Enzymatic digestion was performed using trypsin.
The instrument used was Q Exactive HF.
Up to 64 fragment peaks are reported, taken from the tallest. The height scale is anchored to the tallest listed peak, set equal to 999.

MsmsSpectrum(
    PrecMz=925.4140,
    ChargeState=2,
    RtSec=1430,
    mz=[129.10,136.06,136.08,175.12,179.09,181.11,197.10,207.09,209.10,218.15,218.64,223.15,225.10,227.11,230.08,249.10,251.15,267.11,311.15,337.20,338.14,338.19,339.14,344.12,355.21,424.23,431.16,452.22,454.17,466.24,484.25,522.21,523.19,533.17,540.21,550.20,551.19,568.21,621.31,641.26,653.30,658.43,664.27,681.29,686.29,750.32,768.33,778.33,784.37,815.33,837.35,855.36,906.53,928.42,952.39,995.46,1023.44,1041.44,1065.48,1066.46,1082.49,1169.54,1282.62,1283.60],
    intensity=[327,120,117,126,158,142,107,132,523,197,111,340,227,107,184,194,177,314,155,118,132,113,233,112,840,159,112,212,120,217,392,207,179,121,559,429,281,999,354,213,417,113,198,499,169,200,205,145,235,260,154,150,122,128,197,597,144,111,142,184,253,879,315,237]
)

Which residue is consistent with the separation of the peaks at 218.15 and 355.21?
gap=137.06; residue=histidine (H); residue mass=137.06

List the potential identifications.
NDGGSHISSPNYHEHAK
Conf.: confident, 99%
Runners-up: none

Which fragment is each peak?
129.10 is y1-H2O; 136.08 is imm(Y); 181.11 is internal-HA-CO; 197.10 is internal-SH-CO; 207.09 is internal-SH-H2O; 209.10 is internal-HA; 218.15 is y2; 223.15 is internal-HI-CO; 225.10 is internal-SH; 230.08 is b2; 249.10 is internal-HE-H2O; 251.15 is internal-HI; 267.11 is internal-HE; 337.20 is y3-H2O; 338.14 is internal-EHA; 338.19 is y3-NH3; 339.14 is internal-GGSH; 344.12 is b4; 355.21 is y3; 431.16 is b5; 466.24 is y4-H2O; 484.25 is y4; 540.21 is a6; 550.20 is b6-H2O; 551.19 is b6-NH3; 568.21 is b6; 621.31 is y5; 641.26 is internal-PNYHE; 653.30 is a7; 664.27 is b7-NH3; 681.29 is b7; 750.32 is b8-H2O; 768.33 is b8; 778.33 is internal-PNYHEH; 784.37 is y6; 837.35 is b9-H2O; 855.36 is b9; 952.39 is b10; 995.46 is y8; 1065.48 is y9-NH3; 1066.46 is b11; 1082.49 is y9; 1169.54 is y10; 1282.62 is y11

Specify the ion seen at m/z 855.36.
That peak, m/z 855.36, is b9: the first 9 residues (NDGGSHISS), charge 1+.

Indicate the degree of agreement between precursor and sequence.
Error -0.3 ppm vs. calculated m/z 925.4142.